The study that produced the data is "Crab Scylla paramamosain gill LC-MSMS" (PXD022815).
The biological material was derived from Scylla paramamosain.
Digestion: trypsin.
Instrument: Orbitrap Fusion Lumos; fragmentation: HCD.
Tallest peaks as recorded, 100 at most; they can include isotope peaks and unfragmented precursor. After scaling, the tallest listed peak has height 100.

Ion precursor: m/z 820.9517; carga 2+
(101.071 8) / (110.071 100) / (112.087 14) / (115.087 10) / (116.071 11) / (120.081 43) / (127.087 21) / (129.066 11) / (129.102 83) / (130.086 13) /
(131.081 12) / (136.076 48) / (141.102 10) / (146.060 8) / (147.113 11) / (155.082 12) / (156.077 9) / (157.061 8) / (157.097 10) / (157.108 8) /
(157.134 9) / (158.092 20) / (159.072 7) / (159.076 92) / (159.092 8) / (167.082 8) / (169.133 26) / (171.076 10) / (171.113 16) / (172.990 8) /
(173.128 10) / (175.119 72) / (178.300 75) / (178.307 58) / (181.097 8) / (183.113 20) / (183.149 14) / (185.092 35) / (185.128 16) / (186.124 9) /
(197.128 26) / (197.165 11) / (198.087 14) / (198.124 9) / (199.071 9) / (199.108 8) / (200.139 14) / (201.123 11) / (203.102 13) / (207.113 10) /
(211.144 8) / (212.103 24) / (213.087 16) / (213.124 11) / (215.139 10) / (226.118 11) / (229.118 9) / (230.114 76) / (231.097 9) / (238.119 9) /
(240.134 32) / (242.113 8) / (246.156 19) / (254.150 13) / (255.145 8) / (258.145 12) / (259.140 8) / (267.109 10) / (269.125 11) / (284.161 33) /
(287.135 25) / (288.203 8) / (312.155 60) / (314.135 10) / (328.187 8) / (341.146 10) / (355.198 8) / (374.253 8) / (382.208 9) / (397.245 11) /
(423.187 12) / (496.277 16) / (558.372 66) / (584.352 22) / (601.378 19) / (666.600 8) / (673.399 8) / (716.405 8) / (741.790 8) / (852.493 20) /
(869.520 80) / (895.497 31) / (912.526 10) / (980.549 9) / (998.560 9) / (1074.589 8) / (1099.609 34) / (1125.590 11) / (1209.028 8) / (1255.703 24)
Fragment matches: no assignments
Plausible peptides: no reliable match
Precursor neutral mass: 1639.889 Da